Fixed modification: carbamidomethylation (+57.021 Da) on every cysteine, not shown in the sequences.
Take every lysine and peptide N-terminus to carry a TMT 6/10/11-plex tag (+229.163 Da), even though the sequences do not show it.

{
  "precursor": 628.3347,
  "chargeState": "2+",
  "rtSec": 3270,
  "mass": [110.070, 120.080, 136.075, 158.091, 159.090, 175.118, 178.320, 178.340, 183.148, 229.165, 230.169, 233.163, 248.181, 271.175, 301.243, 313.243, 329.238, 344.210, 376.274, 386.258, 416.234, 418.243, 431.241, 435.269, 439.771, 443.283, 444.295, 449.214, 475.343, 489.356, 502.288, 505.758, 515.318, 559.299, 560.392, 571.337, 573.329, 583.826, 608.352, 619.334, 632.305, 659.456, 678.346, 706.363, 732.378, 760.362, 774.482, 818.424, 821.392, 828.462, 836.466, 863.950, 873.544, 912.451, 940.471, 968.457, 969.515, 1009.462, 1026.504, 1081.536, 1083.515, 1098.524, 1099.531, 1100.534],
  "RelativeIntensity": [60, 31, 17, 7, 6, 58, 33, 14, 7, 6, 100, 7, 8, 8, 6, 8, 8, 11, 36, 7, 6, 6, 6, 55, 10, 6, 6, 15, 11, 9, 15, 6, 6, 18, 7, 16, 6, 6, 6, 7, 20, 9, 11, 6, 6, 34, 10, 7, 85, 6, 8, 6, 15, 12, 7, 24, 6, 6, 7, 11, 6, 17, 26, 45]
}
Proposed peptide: NSQFDFLR
Probability correct: 0.99
Modifications: only the fixed ones
Molecular formula: C54[13C]4H87N14[15N]O16
Calculated monoisotopic mass: 1254.6560 Da
Error: -0.9 ppm
Explained intensity: 43%
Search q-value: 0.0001
Stretches of unproven order: none
Labelled peaks: intact tag = 230.17 | b5 = 821.39 | y1 = 175.12 | y3 = 435.27 | immonium F = 120.08 | b6 = 968.46 | b3 = 559.30 | y7 = 912.45 | b1 = 344.21 | b7 = 1081.54 | y2-NH3 = 271.18 | a6 = 940.47 | y1-NH3 = 158.09 | y3-NH3 = 418.24 | b4 = 706.36 | b2 = 431.24

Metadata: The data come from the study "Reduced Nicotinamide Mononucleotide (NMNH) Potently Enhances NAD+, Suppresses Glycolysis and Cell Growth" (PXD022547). This sample is of Homo sapiens origin. Sample conditions: material: cultured cells. Enzymatic digestion was performed using trypsin. Recorded with HCD fragmentation (instrument: Orbitrap Fusion Lumos).